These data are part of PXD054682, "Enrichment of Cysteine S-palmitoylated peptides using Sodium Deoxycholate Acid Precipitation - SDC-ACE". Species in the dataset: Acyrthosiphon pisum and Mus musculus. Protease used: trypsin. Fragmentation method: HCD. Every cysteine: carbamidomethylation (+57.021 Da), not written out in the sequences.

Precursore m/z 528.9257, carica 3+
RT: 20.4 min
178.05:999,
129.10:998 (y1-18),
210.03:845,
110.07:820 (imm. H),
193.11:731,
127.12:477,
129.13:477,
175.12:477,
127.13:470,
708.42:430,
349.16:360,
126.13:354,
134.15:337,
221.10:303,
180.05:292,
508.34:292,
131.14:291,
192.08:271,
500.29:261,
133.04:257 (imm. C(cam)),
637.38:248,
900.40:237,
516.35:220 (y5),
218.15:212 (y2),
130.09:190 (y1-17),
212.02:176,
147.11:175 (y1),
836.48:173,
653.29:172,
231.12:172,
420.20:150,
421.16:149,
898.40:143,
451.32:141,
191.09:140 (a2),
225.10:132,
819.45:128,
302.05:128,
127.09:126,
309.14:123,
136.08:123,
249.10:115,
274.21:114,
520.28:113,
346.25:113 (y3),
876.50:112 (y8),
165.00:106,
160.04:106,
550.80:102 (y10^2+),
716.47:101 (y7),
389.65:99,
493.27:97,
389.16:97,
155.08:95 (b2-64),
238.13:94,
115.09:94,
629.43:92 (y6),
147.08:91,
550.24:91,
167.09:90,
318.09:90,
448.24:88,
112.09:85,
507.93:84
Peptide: M(+15.99)AEHSHCSLGIKAK
Certainty: strong
Cleavages seen: 8 of 13
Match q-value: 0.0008
Residues the ladder does not order: M1-H4, S5-H6, G10-I11